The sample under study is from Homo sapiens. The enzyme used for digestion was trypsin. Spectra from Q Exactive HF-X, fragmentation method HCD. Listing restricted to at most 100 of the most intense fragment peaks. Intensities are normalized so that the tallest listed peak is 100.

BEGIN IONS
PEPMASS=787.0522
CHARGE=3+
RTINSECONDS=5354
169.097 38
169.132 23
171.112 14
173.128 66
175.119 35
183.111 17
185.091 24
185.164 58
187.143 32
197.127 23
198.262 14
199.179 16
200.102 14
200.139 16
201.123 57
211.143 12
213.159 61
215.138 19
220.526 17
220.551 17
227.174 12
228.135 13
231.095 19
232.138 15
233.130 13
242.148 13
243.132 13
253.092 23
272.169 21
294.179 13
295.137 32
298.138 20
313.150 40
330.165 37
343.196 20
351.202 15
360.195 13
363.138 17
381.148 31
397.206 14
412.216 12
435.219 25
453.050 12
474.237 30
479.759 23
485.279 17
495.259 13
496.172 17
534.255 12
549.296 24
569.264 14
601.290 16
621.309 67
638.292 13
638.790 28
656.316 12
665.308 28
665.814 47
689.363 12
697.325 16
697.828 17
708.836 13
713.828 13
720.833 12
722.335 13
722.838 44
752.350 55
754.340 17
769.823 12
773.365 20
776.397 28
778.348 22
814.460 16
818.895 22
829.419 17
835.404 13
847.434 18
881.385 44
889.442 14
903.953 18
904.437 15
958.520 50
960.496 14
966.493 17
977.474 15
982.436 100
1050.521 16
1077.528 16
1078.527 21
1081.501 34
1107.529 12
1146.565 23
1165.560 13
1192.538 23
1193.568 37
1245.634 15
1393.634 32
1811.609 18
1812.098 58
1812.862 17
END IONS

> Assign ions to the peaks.
175.119 y1, 232.138 y2, 360.195 y3, 474.237 y4, 621.309 y5, 752.350 y6, 881.385 y7, 982.436 y8, 1081.501 y9, 1393.634 y12, 697.325 y12++, 835.404 y14++, 213.159 b2, 966.493 b9, 1192.538 y10-NH3, 185.164 a2, 295.137 PSQ-H2O internal, 313.150 PSQ internal, 330.165 VTE internal, 412.216 PSQV internal, 697.828 y12++ M+1

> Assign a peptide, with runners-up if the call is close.
VLMASTSYLPSQVTEMFNQGR (99%)

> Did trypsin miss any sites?
No site was missed.

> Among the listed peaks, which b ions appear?
b2 and b9.

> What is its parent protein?
WD repeat domain phosphoinositide-interacting protein 2 (WIPI2, Q9Y4P8), residues 298 to 318.

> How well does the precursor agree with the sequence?
Theoretical m/z = 787.0522, thus error = 0.0 ppm.